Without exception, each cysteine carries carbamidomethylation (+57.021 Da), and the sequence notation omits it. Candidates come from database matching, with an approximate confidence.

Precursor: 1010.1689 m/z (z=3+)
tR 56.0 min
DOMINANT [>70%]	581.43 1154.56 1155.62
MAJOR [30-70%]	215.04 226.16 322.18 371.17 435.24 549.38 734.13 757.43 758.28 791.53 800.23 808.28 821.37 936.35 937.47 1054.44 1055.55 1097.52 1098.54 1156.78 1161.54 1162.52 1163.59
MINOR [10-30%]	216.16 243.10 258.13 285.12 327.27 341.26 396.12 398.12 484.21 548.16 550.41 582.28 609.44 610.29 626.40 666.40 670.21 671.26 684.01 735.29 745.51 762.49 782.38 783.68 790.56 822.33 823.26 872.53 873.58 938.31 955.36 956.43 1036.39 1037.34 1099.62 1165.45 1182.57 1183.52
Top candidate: ELGEELHFVQNSTGGVLGPQDSWLLM[Oxidation]R (near certain)
Molecular formula: C133H206N36O43S
Calculated mass: 3027.4760 Da
Intensity explained: 35%
Bonds covered: 13 of 26
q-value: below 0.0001
Protein: Cystathionine gamma-lyase (mccB, O05394)
Location: 214-240
Precursor neutral mass: 3027.485 Da
Peaks accounted for:
581.43: y9^2+
1161.54: y9
1162.52: y9 13C
215.04: a2
435.24: y3
800.23: b15^2+
1054.44: b9
322.18: y2
936.35: y7
821.37: y6
1055.55: b9 13C
808.28: b7
666.40: y11^2+
548.16: y4
243.10: b2
762.49: b14-H2O^2+
1182.57: b10
1036.39: b9-H2O
955.36: b8
1165.45: b10-NH3

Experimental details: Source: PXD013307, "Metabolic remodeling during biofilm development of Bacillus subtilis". Sample: Bacillus subtilis subsp. subtilis NCIB 3610 = ATCC 6051 = DSM 10. Digestion protease: trypsin. Fragmentation by HCD. Fragment masses are of low resolution, good to about 0.5 m/z.